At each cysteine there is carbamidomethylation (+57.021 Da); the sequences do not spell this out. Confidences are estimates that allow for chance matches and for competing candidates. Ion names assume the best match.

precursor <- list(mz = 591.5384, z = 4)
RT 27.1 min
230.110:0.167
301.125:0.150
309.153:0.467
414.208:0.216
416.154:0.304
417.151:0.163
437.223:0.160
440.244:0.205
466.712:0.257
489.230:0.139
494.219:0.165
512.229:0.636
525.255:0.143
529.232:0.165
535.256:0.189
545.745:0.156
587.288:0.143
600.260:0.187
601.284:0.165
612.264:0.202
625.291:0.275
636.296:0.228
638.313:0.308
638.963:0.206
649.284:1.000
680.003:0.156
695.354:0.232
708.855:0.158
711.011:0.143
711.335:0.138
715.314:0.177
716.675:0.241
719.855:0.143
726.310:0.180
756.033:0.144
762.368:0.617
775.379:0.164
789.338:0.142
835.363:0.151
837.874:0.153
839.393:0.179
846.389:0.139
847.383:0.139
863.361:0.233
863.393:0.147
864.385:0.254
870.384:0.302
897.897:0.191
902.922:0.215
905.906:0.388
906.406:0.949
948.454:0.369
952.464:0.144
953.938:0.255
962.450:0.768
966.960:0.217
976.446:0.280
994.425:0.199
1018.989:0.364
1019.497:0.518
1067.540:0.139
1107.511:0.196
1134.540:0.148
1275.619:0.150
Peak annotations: b3-H2O at 309.153 | int. LHY at 414.208 | int. HYD at 416.154 | int. HWL at 437.223 | b4 at 440.244 | y4-H2O at 494.219 | y4 at 512.229 | int. LHYD at 529.232 | prec-NH3++++ at 587.288 | y5 at 649.284 | y19+++ at 756.033 | y6 at 762.368 | y14++ at 870.384 | y15++ at 905.906 | y7 at 948.454 | y16-NH3++ at 953.938 | y16++ at 962.450 | y17++ at 1018.989 | y17++ isotope at 1019.497
First choice: PTQIIAGDRPDNHWLHYDSK
Certainty: 90%
Mods: none
Elemental formula: C105H155N31O32
Theoretical neutral mass: 2362.1454 Da
Mass error: -8.9 ppm
Share of listed intensity explained: 44%
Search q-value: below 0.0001
Measured neutral mass: 2362.124 Da

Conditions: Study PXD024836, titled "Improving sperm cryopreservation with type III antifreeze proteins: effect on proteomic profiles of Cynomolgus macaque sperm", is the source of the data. Sample conditions: organism: Macaca fascicularis; material: sperm. Digestion enzyme: trypsin. MS/MS acquired on timsTOF Pro.